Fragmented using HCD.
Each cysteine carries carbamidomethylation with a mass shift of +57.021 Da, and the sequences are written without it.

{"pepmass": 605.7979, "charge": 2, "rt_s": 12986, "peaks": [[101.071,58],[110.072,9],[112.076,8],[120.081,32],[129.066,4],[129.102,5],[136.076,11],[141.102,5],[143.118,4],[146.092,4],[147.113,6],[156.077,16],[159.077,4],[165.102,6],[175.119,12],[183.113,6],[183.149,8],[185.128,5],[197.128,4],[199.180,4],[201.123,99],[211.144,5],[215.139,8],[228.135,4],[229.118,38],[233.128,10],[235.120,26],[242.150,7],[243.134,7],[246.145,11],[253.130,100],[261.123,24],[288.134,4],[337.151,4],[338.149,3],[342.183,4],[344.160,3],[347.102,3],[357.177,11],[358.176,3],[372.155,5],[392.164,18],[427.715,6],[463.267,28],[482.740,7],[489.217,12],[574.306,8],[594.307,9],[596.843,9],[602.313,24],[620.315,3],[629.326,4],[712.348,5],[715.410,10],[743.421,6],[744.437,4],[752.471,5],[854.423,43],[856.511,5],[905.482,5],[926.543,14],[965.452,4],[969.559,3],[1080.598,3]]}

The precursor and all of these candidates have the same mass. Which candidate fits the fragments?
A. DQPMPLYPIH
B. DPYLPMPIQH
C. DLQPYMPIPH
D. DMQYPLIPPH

(C)
The matched b and y ions number 1 for A, 1 for B, 8 for C and 3 for D.

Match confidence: almost certain
Annotation: {"156.077": "y1+", "253.130": "y2+", "463.267": "y4+", "594.307": "y5+", "854.423": "y7+", "427.715": "y7++", "229.118": "b2+", "357.177": "b3+", "235.120": "y2-H2O+", "965.452": "y8-NH3+", "201.123": "a2+", "183.149": "PI-CO internal", "211.144": "PI internal", "233.128": "PY-CO internal", "242.150": "LQ internal", "261.123": "PY internal", "342.183": "MPI internal", "392.164": "PYM internal", "489.217": "PYMP internal", "101.071": "Imm-Q", "110.072": "Imm-H", "136.076": "Imm-Y"}